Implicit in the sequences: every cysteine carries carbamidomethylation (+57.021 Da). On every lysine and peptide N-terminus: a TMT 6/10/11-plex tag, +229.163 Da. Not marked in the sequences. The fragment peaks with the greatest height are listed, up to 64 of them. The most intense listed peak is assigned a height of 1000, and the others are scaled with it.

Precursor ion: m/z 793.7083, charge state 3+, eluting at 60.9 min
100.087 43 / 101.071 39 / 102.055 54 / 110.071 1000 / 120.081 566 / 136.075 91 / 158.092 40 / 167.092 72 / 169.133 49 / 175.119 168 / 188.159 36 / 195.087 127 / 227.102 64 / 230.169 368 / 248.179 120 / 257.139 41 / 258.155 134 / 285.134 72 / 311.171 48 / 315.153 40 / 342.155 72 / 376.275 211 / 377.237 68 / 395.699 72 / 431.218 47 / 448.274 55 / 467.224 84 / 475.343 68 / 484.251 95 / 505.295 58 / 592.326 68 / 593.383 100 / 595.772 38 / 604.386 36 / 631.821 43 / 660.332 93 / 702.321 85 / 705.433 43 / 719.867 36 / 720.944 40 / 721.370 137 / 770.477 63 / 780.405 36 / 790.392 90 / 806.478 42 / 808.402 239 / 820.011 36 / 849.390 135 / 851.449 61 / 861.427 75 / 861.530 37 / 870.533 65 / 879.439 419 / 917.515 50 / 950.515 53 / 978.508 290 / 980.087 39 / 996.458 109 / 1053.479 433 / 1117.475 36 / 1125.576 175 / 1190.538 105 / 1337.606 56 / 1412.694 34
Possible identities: {"FAGSESAVFHGFFSM[Oxidation]PEMR": "80%", "FAGSESAVFHGFFSMPEM[Oxidation]R": "15%"}
From protein: Integrin alpha-3 (ITGA3, P26006)
Residues: 531-549
Annotation for the leading candidate: {"imm. E": 102.055, "imm. H": 110.071, "imm. F": 120.081, "y1-NH3": 158.092, "int. HG-CO": 167.092, "y1": 175.119, "int. HG": 195.087, "int. PE": 227.102, "intact tag": 230.169, "int. FH-CO": 257.139, "int. FH": 285.134, "int. FHG": 342.155, "b1": 377.237, "b2": 448.274, "b3": 505.295, "b4": 592.326, "b10++": 631.821, "b11++": 660.332, "y6-CH4SO": 702.321, "b5": 721.370, "a6": 780.405, "b6-H2O": 790.392, "b6": 808.402, "y7-CH4SO": 849.390, "a7": 851.449, "b7-H2O": 861.427, "b7": 879.439, "a8": 950.515, "b8": 978.508, "y8-CH4SO": 996.458, "y9-CH4SO": 1053.479, "y9": 1117.475, "b9": 1125.576, "y10-CH4SO": 1190.538, "y11-CH4SO": 1337.606}

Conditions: The sample was prepared from Homo sapiens. Conditions of this sample: strain: A549; material: cells; time: 3 days after transfection; medium: DMEM with 10% fetal calf serum; mixed conditions: siControl and siKMT9alpha knock-down, 4 replicates each. The proteins had been digested by trypsin. MS2 spectra: HCD, acquired on Q Exactive.